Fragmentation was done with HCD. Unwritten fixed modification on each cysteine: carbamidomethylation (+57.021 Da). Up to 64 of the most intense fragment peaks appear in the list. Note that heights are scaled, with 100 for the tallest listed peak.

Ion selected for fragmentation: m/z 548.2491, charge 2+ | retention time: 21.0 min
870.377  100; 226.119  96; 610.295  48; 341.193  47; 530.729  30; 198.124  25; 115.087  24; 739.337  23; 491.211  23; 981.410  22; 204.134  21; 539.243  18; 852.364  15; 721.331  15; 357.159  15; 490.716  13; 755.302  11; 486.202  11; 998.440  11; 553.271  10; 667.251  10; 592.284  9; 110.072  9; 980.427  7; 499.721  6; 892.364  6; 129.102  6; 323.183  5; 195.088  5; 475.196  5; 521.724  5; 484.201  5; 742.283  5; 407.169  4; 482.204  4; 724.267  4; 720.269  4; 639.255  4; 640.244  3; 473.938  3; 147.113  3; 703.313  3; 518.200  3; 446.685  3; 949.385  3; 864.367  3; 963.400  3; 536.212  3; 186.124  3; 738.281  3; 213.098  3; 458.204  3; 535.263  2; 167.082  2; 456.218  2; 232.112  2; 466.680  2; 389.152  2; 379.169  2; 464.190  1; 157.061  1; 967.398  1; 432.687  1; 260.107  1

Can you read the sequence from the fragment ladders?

For the precursor at m/z 548.2491 in charge state 2+, the neutral mass is 1094.484 Da.

y ladder, read from the C-terminal end, beginning with water plus a proton (19.018):
y1 147.113: +128.095 = K
y2 204.134: +57.021 = G
y3 341.193: +137.059 = H
y4 456.218: +115.025 = D
y5 553.271: +97.053 = P
y6 610.295: +57.024 = G
y7 739.337: +129.042 = E
y8 870.377: +131.040 = M
y9 998.440: +128.063 = Q
Delta mass, final y ion to intact peptide (MH+): 97.05 = P

Series: b; read from: N-terminus; start: a proton (1.007):
b2 226.119: +225.112 = a gap consistent with P + Q
b3 357.159: +131.040 = M
b4 486.202: +129.043 = E
b 755.302: +269.100 = a gap (residues unknown)
b 892.364: +137.062 = H
b 949.385: +57.021 = G
The whole peptide (MH+ - H2O) lies 128.10 above the last b ion, matching K

Match: PQMEGPDHGK, calculated mass 1094.481 Da.

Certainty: 99%
Ion assignments:
m/z 147.113: y1
m/z 204.134: y2
m/z 341.193: y3
m/z 456.218: y4
m/z 553.271: y5
m/z 610.295: y6
m/z 739.337: y7
m/z 870.377: y8
m/z 998.440: y9
m/z 499.721: y9²⁺
m/z 226.119: b2
m/z 357.159: b3
m/z 486.202: b4
m/z 755.302: b7
m/z 892.364: b8
m/z 446.685: b8²⁺
m/z 949.385: b9
m/z 475.196: b9²⁺
m/z 129.102: y1-H2O
m/z 186.124: y2-H2O
m/z 323.183: y3-H2O
m/z 535.263: y5-H2O
m/z 592.284: y6-H2O
m/z 721.331: y7-H2O
m/z 852.364: y8-H2O
m/z 980.427: y9-H2O
m/z 981.410: y9-NH3
m/z 490.716: y9-H2O²⁺
m/z 491.211: y9-NH3²⁺
m/z 738.281: b7-NH3
m/z 466.680: b9-NH3²⁺
m/z 198.124: a2
m/z 458.204: a4
m/z 864.367: a8
m/z 539.243: precursor-H2O²⁺
m/z 195.088: HG internal
m/z 232.112: QM-CO internal
m/z 260.107: QM internal
m/z 407.169: GPDH internal
m/z 110.072: H immonium